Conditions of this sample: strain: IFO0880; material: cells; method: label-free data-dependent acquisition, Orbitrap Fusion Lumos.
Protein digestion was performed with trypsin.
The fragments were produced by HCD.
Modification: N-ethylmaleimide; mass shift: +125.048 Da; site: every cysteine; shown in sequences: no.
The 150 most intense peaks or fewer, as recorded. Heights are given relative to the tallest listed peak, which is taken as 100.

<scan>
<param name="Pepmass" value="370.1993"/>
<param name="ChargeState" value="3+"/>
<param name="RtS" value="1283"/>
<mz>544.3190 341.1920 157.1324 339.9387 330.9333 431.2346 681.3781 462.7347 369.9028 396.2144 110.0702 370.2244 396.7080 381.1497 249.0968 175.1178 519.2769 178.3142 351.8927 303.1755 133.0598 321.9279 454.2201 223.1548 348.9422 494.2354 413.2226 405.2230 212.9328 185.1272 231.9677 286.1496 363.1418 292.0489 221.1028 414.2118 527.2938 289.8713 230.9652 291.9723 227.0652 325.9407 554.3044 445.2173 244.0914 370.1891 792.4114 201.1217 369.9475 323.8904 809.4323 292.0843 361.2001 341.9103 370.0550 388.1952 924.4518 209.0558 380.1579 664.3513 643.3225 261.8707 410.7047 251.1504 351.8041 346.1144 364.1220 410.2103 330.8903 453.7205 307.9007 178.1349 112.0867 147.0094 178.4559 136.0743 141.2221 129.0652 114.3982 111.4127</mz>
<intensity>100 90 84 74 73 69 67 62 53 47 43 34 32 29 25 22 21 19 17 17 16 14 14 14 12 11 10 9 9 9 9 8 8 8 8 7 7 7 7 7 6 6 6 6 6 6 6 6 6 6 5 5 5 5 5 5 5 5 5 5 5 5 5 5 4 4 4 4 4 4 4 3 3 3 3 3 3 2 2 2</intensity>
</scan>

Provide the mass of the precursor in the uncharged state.
1107.576 Da, where the mass equals 3 times (m/z − 1.00728).

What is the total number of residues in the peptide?
9 residues in total.

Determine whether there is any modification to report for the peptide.
The answer is no.

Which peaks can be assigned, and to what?
110.0702: imm(H), 112.0867: imm(R-NH3), 157.1324: a2, 175.1178: y1, 185.1272: b2, 223.1548: internal-HI-CO, 244.0914: internal-DQ, 251.1504: internal-HI, 286.1496: y2-NH3, 303.1755: y2, 341.1920: y5++, 381.1497: internal-DQH, 396.7080: y6-NH3++, 405.2230: y6++, 413.2226: y3-H2O, 414.2118: y3-NH3, 431.2346: y3, 454.2201: y7-NH3++, 462.7347: y7++, 494.2354: internal-LDQH, 519.2769: y8++, 527.2938: y4-NH3, 544.3190: y4, 664.3513: y5-NH3, 681.3781: y5, 792.4114: y6-NH3, 809.4323: y6, 924.4518: y7

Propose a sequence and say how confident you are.
ALDQHIQQR
Match confidence: very high

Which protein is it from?
DUF1690 domain protein (Rt10032_c02g0967, A0A511K9C0, Rhodotorula toruloides), residues 90 to 98 (not unique: other genes encoding it, 2).

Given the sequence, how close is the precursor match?
m/z calculated: 370.2001. Resulting error: -2.2 ppm.

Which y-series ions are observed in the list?
y1, y2, y3, y4, y5, y6, y7 and y8.